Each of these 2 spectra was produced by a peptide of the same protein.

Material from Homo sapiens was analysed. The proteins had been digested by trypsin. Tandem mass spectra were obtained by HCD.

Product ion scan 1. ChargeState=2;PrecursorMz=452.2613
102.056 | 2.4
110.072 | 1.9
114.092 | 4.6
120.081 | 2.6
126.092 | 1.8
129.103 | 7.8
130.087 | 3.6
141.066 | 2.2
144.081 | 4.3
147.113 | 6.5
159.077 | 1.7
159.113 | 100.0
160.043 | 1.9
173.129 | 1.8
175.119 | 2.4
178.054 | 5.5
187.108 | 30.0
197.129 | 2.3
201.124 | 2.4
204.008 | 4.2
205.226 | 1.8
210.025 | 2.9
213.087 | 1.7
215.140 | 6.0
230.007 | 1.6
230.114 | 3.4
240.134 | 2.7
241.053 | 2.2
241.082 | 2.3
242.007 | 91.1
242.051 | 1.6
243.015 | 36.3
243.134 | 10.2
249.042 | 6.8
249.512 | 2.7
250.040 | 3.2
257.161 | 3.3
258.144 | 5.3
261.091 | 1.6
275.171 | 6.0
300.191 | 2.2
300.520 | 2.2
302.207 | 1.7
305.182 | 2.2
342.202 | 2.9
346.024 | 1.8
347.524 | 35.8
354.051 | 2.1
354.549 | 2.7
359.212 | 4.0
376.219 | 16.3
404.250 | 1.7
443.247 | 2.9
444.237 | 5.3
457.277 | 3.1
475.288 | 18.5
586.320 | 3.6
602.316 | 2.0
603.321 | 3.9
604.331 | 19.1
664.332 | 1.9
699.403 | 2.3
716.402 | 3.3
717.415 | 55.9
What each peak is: immonium E = 102.056, y1-H2O = 129.103, y1-NH3 = 130.087, y1 = 147.113, a2 = 159.113, int. VT-CO = 173.129, b2 = 187.108, int. VT = 201.124, int. LE-CO = 215.140, int. TQ = 230.114, int. LE = 243.134, y2-H2O = 257.161, y2-NH3 = 258.144, y2 = 275.171, b3 = 300.191, int. VLE = 342.202, y6^2 = 359.212, y3 = 376.219, int. LEVT = 443.247, y4-H2O = 457.277, y4 = 475.288, y5-H2O = 586.320, y5 = 604.331, y6-H2O = 699.403, y6 = 717.415
Top candidate: SVLEVTQK (high)

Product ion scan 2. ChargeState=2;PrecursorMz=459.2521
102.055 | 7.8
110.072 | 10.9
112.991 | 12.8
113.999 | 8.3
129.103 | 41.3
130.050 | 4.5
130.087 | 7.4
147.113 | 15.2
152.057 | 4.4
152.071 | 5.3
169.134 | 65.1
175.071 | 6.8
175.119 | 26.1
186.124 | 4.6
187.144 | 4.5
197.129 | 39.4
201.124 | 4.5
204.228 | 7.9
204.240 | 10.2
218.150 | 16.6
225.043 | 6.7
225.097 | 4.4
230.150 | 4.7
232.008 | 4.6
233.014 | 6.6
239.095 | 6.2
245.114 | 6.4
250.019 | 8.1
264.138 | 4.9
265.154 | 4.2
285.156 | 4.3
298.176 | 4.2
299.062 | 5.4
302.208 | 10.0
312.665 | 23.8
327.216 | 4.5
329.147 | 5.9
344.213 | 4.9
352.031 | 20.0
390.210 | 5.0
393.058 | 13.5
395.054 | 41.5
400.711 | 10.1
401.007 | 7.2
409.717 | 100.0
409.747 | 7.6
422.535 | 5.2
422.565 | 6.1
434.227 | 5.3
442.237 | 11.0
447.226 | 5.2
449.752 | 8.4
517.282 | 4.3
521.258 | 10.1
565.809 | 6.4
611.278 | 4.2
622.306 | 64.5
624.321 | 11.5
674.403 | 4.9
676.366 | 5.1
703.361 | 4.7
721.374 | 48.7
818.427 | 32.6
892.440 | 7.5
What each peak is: immonium E = 102.055, y1-H2O = 129.103, y1-NH3 = 130.087, y1 = 147.113, a2 = 169.134, int. SS = 175.071, b2 = 197.129, y2-NH3 = 201.124, y2 = 218.150, int. PVT = 298.176, y8-H2O^2 = 400.711, y8^2 = 409.717, y4 = 434.227, y5 = 521.258, y6 = 622.306, y7-H2O = 703.361, y7 = 721.374, y8 = 818.427
Top candidate: VPVTSSEAK (high)

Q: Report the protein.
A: DNA polymerase eta (POLH, Q9Y253).

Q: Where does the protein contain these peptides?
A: VPVTSSEAK (454-462), SVLEVTQK (612-619).

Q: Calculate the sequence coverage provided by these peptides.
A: Covered: 17 of 713 residues = 2%.